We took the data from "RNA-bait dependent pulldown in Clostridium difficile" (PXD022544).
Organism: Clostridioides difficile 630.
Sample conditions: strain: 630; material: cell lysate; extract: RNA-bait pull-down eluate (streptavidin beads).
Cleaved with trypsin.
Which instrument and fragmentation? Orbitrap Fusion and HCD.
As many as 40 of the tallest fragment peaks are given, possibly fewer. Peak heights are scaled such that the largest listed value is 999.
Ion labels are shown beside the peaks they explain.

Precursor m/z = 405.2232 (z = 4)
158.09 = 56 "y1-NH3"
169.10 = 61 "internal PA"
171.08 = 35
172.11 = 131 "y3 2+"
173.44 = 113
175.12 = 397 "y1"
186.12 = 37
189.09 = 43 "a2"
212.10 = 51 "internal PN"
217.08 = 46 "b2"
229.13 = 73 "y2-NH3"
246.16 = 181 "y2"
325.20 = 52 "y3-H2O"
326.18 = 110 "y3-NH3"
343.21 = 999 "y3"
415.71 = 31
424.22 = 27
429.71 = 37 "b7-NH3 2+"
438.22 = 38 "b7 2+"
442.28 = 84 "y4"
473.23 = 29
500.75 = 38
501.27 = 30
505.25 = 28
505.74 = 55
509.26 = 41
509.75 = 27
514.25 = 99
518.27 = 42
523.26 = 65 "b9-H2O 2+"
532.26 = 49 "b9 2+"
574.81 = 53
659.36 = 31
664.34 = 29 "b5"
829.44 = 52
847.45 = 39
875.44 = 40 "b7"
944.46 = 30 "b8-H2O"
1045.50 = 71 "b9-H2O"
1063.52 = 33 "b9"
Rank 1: TDKRYPNSTIVPAR (confidence 99%)
PTMs: none
Theoretical neutral mass: 1616.8635 Da
Mass error: +0.1 ppm
Matched intensity: 77%
Bond coverage: 8 of 13
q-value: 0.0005
Neutral mass: 1616.864 Da
Order not fixed by the main ion series: T1-D2, K3-Y5, P6-N7, S8-T9